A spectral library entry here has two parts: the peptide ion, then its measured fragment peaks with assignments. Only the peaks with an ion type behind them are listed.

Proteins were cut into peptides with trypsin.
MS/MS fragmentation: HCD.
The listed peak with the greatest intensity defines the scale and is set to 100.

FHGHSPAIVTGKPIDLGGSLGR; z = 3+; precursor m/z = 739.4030
Masse 110.071, Int. 45 (imm(H));
Masse 120.081, Int. 24 (imm(F));
Masse 158.092, Int. 10 (y1-17);
Masse 175.119, Int. 59 (y1);
Masse 282.181, Int. 13 (int(PAI));
Masse 285.135, Int. 32 (b2);
Masse 287.173, Int. 8 (int(TGK));
Masse 326.172, Int. 33 (int(PID));
Masse 424.215, Int. 9 (b8^2+);
Masse 492.773, Int. 10 (y10^2+);
Masse 546.302, Int. 18 (y6);
Masse 566.247, Int. 12 (b5);
Masse 659.384, Int. 35 (y7);
Masse 734.337, Int. 14 (b7);
Masse 774.424, Int. 25 (y8);
Masse 825.985, Int. 8 (y17^2+);
Masse 847.424, Int. 19 (b8);
Masse 946.487, Int. 11 (b9);
Masse 984.550, Int. 100 (y10);
Masse 1169.662, Int. 9 (y12);
Masse 1270.693, Int. 14 (y13)
Confidence in the match: very strong, 99%

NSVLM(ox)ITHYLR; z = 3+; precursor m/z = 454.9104
Masse 110.072, Int. 28 (imm(H));
Masse 136.076, Int. 43 (imm(Y));
Masse 159.113, Int. 37 (int(SV-28));
Masse 169.098, Int. 11 (int(SV-18));
Masse 174.088, Int. 43 (a2);
Masse 175.119, Int. 43 (y1);
Masse 184.072, Int. 12 (b2-18);
Masse 185.165, Int. 20 (int(VL-28));
Masse 187.108, Int. 14 (int(SV));
Masse 197.129, Int. 30 (int(IT-18));
Masse 202.083, Int. 26 (b2);
Masse 213.161, Int. 9 (int(VL));
Masse 215.140, Int. 6 (int(IT));
Masse 233.133, Int. 17 (int(LM(ox)-28));
Masse 261.128, Int. 38 (int(LM(ox)));
Masse 283.143, Int. 10 (b3-18);
Masse 288.204, Int. 17 (y2);
Masse 294.667, Int. 23 (y4^2+);
Masse 301.150, Int. 6 (b3);
Masse 345.190, Int. 26 (y5^2+);
Masse 401.733, Int. 17 (y6^2+);
Masse 434.242, Int. 11 (y3-17);
Masse 443.252, Int. 38 (y7-64^2+);
Masse 451.268, Int. 40 (y3);
Masse 475.251, Int. 50 (y7^2+);
Masse 499.793, Int. 48 (y8-64^2+);
Masse 531.793, Int. 38 (y8^2+);
Masse 571.299, Int. 6 (y4-17);
Masse 588.327, Int. 65 (y4);
Masse 672.349, Int. 7 (y5-17);
Masse 689.375, Int. 100 (y5);
Masse 785.434, Int. 6 (y6-17);
Masse 802.458, Int. 80 (y6);
Masse 885.497, Int. 39 (y7-64);
Masse 949.494, Int. 15 (y7);
Masse 998.582, Int. 11 (y8-64)
Confidence in the match: very strong, 99%

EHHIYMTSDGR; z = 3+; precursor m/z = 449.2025
Masse 110.072, Int. 36 (imm(H));
Masse 136.076, Int. 100 (imm(Y));
Masse 137.081, Int. 11 (imm(Y) isotope);
Masse 175.120, Int. 35 (y1);
Masse 232.141, Int. 54 (y2);
Masse 386.160, Int. 24 (b3-18);
Masse 404.164, Int. 19 (b3);
Masse 434.201, Int. 21 (y4);
Masse 499.248, Int. 12 (b4-18);
Masse 535.247, Int. 22 (y5);
Masse 648.279, Int. 11 (y6-18);
Masse 666.291, Int. 15 (y6);
Masse 680.321, Int. 10 (b5)
Confidence in the match: very strong, 99%